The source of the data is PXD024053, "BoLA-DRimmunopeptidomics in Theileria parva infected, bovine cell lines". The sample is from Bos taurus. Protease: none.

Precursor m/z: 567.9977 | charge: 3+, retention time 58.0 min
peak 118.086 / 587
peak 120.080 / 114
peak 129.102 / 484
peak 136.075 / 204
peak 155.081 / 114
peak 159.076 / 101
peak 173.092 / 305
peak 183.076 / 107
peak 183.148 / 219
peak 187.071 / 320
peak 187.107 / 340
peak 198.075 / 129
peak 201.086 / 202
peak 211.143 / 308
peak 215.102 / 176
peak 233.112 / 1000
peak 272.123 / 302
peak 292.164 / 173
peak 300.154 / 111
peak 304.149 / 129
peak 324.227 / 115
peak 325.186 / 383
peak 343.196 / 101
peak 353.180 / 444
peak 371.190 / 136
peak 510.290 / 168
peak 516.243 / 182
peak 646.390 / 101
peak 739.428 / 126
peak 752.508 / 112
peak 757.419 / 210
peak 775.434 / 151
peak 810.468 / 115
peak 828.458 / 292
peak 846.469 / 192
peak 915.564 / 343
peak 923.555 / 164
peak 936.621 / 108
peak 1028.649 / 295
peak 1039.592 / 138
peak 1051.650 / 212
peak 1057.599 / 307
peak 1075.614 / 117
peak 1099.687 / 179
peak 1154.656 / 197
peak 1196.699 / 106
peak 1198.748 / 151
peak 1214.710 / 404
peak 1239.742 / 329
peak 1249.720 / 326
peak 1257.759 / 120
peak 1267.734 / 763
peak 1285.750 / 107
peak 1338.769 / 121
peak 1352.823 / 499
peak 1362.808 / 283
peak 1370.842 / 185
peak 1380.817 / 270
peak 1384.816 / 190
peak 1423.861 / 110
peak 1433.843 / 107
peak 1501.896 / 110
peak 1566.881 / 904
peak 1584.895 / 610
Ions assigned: y1 +V (118.086); y2 +D (233.112); y3 +A (304.149); y14 (1501.896); b2 +EA (201.086); b3 +A (272.123); b4 +V (371.190); b7 +YKL (775.434); b8 +A (846.469); b10 +KT (1075.614); b12 +PL (1285.750); b15 +IAD (1584.895); y2-H2O (215.102); b2-H2O (183.076); b4-H2O (353.180); b5-H2O (516.243); b7-H2O (757.419); b8-H2O (828.458); b10-H2O (1057.599); b11-H2O (1154.656); b12-H2O (1267.734); b13-H2O (1380.817); b15-H2O (1566.881); a2 (173.092); a4 (343.196); a12 (1257.759); internal-AD-CO (159.076); internal-PL-CO (183.148); internal-AD (187.071); internal-PL (211.143); internal-YK (292.164); internal-IAD (300.154); internal-PLI (324.227); internal-PLIAD (510.290); imm Y (136.075)
What it could be: {"EAAVYKLAKTPLIADV": 0.99}
PTMs: none | Formula: C79H132N18O23 | Precursor mass error: -0.0 ppm | Intensity explained: 61% | Bonds covered: 10 of 15 | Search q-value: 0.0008 | From protein: N-acylethanolamine-hydrolyzing acid amidase (NAAA, A0AAA9TFI7) | Position in protein: 231-246 | Order taken from the database: E1-A2, Y5-L7, K9-T10, P11-L12